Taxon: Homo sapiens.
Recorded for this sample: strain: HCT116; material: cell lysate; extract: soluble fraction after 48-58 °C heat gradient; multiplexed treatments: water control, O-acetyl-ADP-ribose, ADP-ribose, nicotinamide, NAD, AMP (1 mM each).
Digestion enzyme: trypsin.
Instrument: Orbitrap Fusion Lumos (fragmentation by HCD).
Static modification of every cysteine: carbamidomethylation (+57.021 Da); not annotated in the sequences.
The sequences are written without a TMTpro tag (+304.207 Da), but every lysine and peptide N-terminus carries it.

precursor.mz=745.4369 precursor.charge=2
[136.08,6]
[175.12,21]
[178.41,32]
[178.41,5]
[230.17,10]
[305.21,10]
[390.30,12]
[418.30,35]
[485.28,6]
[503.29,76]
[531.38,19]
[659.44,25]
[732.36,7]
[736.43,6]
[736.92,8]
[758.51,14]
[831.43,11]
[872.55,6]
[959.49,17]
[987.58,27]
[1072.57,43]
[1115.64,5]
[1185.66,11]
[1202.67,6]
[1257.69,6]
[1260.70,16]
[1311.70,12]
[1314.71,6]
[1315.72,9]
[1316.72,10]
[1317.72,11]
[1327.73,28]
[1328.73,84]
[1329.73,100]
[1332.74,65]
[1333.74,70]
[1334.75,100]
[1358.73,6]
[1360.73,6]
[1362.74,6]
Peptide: LLQVNDQSLR, 0.99
Modifications: only the fixed ones; Share of listed intensity explained: 37%; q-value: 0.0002; Source protein: Epidermal growth factor receptor kinase substrate 8-like protein 2 (EPS8L2, Q9H6S3); Residues: 93-102; Taxon: Homo sapiens; Measured neutral mass: 1488.859 Da; Peptide ends: one end was not made by the enzyme
Fragment annotation: 175.12 (y1) | 305.21 (whole tag) | 390.30 (a1) | 418.30 (b1) | 485.28 (y4-H2O) | 503.29 (y4) | 531.38 (b2) | 659.44 (b3) | 732.36 (y6) | 736.43 (parent-H2O²⁺) | 736.92 (parent-NH3²⁺) | 758.51 (b4) | 831.43 (y7) | 872.55 (b5) | 959.49 (y8) | 987.58 (b6) | 1072.57 (y9) | 1115.64 (b7) | 1202.67 (b8)